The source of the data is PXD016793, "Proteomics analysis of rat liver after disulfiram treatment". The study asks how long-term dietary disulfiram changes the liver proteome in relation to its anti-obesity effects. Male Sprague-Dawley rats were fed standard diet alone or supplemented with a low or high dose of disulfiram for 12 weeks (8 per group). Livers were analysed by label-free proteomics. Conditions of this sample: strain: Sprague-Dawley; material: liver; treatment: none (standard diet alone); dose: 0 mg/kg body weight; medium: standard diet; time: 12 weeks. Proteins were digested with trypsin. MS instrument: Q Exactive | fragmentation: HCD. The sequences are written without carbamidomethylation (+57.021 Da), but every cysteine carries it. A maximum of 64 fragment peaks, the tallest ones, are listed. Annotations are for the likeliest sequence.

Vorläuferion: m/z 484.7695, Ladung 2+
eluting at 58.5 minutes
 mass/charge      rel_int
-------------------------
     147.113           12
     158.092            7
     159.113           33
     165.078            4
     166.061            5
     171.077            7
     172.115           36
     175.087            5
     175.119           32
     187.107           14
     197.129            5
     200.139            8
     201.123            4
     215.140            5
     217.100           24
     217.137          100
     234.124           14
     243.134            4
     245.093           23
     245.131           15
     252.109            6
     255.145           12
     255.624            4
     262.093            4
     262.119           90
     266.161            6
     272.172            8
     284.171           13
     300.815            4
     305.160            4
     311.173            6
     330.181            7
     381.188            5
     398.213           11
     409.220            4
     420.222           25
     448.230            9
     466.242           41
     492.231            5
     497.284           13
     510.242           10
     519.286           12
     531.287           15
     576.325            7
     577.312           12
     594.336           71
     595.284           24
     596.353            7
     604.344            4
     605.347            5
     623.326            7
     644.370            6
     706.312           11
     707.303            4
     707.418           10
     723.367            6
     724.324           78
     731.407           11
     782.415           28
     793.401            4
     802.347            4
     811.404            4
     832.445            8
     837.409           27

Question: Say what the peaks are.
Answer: 147.11 (y(1)), 234.12 (a(2)), 245.09 (b(2)-NH3), 262.12 (b(2)), 266.16 (y(2)-H2O), 284.17 (y(2)), 311.17 (internal-PVN), 381.19 (y(3)-NH3), 398.21 (y(3)), 448.23 (internal-PVNH), 497.28 (y(4)), 577.31 (y(5)-NH3), 594.34 (y(5)), 707.42 (y(6))

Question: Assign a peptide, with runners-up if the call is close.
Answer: FNIPVNHK
Certainty: 99%
Another precursor seems to contribute: MLEEGSFR/2 at m/z 484.73, with 175.12 (y(1)), 245.13 (b(2)), 409.22 (y(3)), 466.24 (y(4)), 595.28 (y(5)), 724.32 (y(6)), 837.41 (y(7))